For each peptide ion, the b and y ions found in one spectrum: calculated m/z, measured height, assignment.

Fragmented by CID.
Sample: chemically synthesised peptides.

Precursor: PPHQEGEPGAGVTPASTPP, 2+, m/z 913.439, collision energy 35
[401.203,0.02] [y4]
[460.230,0.02] [b4]
[569.293,0.17] [y6]
[589.273,0.02] [b5]
[629.297,0.04] [b13(2+)]
[646.294,0.01] [b6]
[670.341,0.06] [y7]
[677.823,0.03] [b14(2+)]
[713.341,0.16] [b15(2+)]
[756.857,0.09] [b16(2+)]
[769.409,0.02] [y8]
[775.337,0.29] [b7]
[807.381,0.57] [b17(2+)]
[816.387,0.02] [y17(2+)]
[826.430,0.03] [y9]
[855.908,0.20] [b18(2+)]
[864.913,0.10] [y18(2+)]
[872.390,0.06] [b8]
[897.468,0.02] [y10]
[929.411,0.03] [b9]
[954.489,0.01] [y11]
[1000.448,0.06] [b10]
[1051.542,0.19] [y12]
[1057.470,0.02] [b11]
[1156.538,0.19] [b12]
[1237.606,0.03] [y14]
[1257.586,0.40] [b13]
[1425.676,0.08] [b15]
[1494.707,0.02] [y16]
[1512.708,0.09] [b16]
[1613.755,1.00] [b17]

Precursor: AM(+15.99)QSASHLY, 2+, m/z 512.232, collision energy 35
[182.081,0.15] [y1]
[219.080,0.31] [b2]
[295.165,0.10] [y2]
[339.166,0.01] [y6(2+)]
[347.138,0.17] [b3]
[365.153,0.13] [b7(2+)]
[403.196,0.04] [y7(2+)]
[421.695,0.38] [b8(2+)]
[432.224,0.13] [y3]
[434.170,0.14] [b4]
[476.713,0.24] [y8(2+)]
[505.208,0.12] [b5]
[519.256,0.15] [y4]
[590.293,0.25] [y5]
[592.240,0.04] [b6]
[677.325,0.49] [y6]
[729.298,0.15] [b7]
[805.384,1.00] [y7]
[842.383,0.25] [b8]

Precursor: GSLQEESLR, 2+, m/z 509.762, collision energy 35
[175.119,0.11] [y1]
[258.145,0.09] [b3]
[288.203,0.14] [y2]
[375.235,0.40] [y3]
[381.193,0.23] [y6(2+)]
[386.203,0.19] [b4]
[437.735,0.86] [y7(2+)]
[481.251,0.06] [y8(2+)]
[504.278,0.29] [y4]
[515.246,0.06] [b5]
[633.320,1.00] [y5]
[644.289,0.14] [b6]
[731.321,0.07] [b7]
[761.379,0.63] [y6]
[844.405,0.09] [b8]
[874.463,0.06] [y7]

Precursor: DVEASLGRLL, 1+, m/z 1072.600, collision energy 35
[458.309,0.01] [y4]
[502.214,0.01] [b5]
[571.393,0.02] [y5]
[658.425,0.03] [y6]
[729.462,0.46] [y7]
[828.421,0.23] [b8]
[858.504,0.03] [y8]
[941.505,0.10] [b9]
[957.573,1.00] [y9]

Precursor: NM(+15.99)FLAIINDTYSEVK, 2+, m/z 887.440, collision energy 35
[262.086,0.05] [b2]
[375.224,0.04] [y3]
[409.154,0.21] [b3]
[462.256,0.09] [y4]
[522.238,0.18] [b4]
[593.275,0.28] [b5]
[625.319,0.12] [y5]
[706.359,0.40] [b6]
[726.367,0.08] [y6]
[756.901,0.04] [y13(2+)]
[819.443,0.30] [b7]
[830.419,0.03] [y14(2+)]
[841.394,0.17] [y7]
[933.486,0.04] [b8]
[955.437,0.71] [y8]
[1048.513,0.04] [b9]
[1068.521,1.00] [y9]
[1149.561,0.04] [b10]
[1181.605,0.53] [y10]
[1252.642,0.55] [y11]
[1312.624,0.05] [b11]
[1365.726,0.15] [y12]
[1399.656,0.03] [b12]
[1512.794,0.15] [y13]
[1528.699,0.04] [b13]
[1627.767,0.06] [b14]

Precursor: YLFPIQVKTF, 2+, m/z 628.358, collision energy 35
[267.134,0.08] [y2]
[277.155,0.24] [b2]
[368.224,0.01] [y6(2+)]
[395.229,0.17] [y3]
[416.750,0.07] [y7(2+)]
[424.223,0.14] [b3]
[490.284,0.30] [y8(2+)]
[494.297,0.08] [y4]
[495.295,0.06] [b8(2+)]
[521.276,0.11] [b4]
[545.818,0.75] [b9(2+)]
[546.826,1.00] [y9(2+)]
[622.356,0.01] [y5]
[634.360,0.01] [b5]
[735.440,0.28] [y6]
[762.419,0.04] [b6]
[832.493,0.43] [y7]
[861.487,0.18] [b7]
[979.561,0.21] [y8]
[989.582,0.09] [b8]
[1090.630,0.11] [b9]
[1092.645,0.40] [y9]

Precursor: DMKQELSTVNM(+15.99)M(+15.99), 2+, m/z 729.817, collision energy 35
[247.075,0.03] [b2]
[313.089,0.15] [y2]
[373.181,0.04] [b6(2+)]
[375.170,0.05] [b3]
[416.697,0.05] [b7(2+)]
[427.132,0.55] [y3]
[467.221,0.05] [b8(2+)]
[503.228,0.11] [b4]
[516.755,0.04] [b9(2+)]
[526.200,0.23] [y4]
[573.777,0.11] [b10(2+)]
[606.784,0.20] [y10(2+)]
[627.248,0.53] [y5]
[632.271,0.31] [b5]
[647.294,0.31] [b11(2+)]
[672.304,0.97] [y11(2+)]
[714.280,1.00] [y6]
[745.355,0.64] [b6]
[827.364,0.29] [y7]
[832.387,0.41] [b7]
[933.435,0.16] [b8]
[956.406,0.15] [y8]
[1032.503,0.45] [b9]
[1084.465,0.12] [y9]
[1146.546,0.12] [b10]
[1212.560,0.05] [y10]
[1293.581,0.15] [b11]

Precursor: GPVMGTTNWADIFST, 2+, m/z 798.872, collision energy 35
[254.150,0.04] [b3]
[354.166,0.20] [y3]
[385.190,0.06] [b4]
[442.212,0.03] [b5]
[467.250,0.04] [y4]
[543.260,0.08] [b6]
[582.277,0.13] [y5]
[644.307,0.07] [b7]
[653.314,0.15] [y6]
[758.350,0.13] [b8]
[839.393,0.15] [y7]
[944.429,0.20] [b9]
[953.436,0.08] [y8]
[1015.467,0.23] [b10]
[1054.484,0.08] [y9]
[1130.494,0.28] [b11]
[1155.532,0.02] [y10]
[1212.553,0.11] [y11]
[1243.578,1.00] [b12]
[1343.594,0.13] [y12]
[1390.646,0.55] [b13]

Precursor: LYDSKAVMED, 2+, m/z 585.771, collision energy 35
[263.087,0.09] [y2]
[277.155,0.20] [b2]
[304.158,0.01] [b5(2+)]
[339.676,0.02] [b6(2+)]
[390.184,0.01] [y7(2+)]
[392.182,0.12] [b3]
[394.128,0.29] [y3]
[447.697,0.02] [y8(2+)]
[454.731,0.05] [b8(2+)]
[479.214,0.10] [b4]
[493.196,0.11] [y4]
[519.252,0.60] [b9(2+)]
[529.229,0.24] [y9(2+)]
[564.233,0.75] [y5]
[607.309,0.12] [b5]
[678.346,0.08] [b6]
[692.328,0.07] [y6]
[777.414,0.57] [b7]
[779.360,0.19] [y7]
[894.387,1.00] [y8]
[908.455,0.35] [b8]
[1037.497,0.06] [b9]
[1057.451,0.05] [y9]

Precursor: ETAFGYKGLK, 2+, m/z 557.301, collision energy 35
[231.098,0.05] [b2]
[260.197,0.02] [y2]
[302.135,0.07] [b3]
[317.218,0.20] [y3]
[333.203,0.02] [y6(2+)]
[406.737,0.30] [y7(2+)]
[427.706,0.04] [b8(2+)]
[442.255,0.50] [y8(2+)]
[445.313,0.13] [y4]
[449.203,0.02] [b4]
[484.248,0.04] [b9(2+)]
[492.779,0.48] [y9(2+)]
[506.225,0.01] [b5]
[608.377,0.15] [y5]
[665.398,1.00] [y6]
[669.288,0.03] [b6]
[797.383,0.02] [b7]
[812.466,0.49] [y7]
[854.404,0.02] [b8]
[883.504,0.36] [y8]
[967.488,0.18] [b9]
[984.551,0.01] [y9]

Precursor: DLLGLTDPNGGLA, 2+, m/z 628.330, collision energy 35
[203.139,0.01] [y2]
[229.118,0.05] [b2]
[317.182,0.02] [y4]
[342.202,0.08] [b3]
[399.224,0.08] [b4]
[512.308,0.69] [b5]
[528.278,0.27] [y6]
[613.356,0.55] [b6]
[643.305,0.59] [y7]
[728.383,0.21] [b7]
[744.352,1.00] [y8]
[825.435,0.02] [b8]
[857.436,0.04] [y9]
[914.458,0.20] [y10]
[939.478,0.05] [b9]
[996.500,0.02] [b10]
[1053.521,0.27] [b11]
[1166.605,0.02] [b12]

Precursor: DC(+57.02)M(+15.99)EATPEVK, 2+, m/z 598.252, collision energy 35
[246.181,0.08] [y2]
[276.065,0.13] [b2]
[375.224,0.01] [y3]
[423.100,0.08] [b3]
[460.723,0.10] [y8(2+)]
[472.277,1.00] [y4]
[540.739,0.16] [y9(2+)]
[552.143,0.16] [b4]
[573.324,0.36] [y5]
[623.180,0.18] [b5]
[644.361,0.21] [y6]
[724.228,0.48] [b6]
[773.404,0.26] [y7]
[920.439,0.34] [y8]
[950.323,0.06] [b8]
[1049.391,0.15] [b9]

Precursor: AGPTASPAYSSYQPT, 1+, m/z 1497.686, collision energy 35
[582.288,0.02] [b7]
[816.389,0.10] [b9]
[845.368,0.06] [y7]
[903.421,0.09] [b10]
[990.453,0.05] [b11]
[1013.457,0.24] [y9]
[1100.490,0.09] [y10]
[1153.516,0.19] [b12]
[1281.575,1.00] [b13]
[1369.627,0.13] [y13]
[1378.627,0.06] [b14]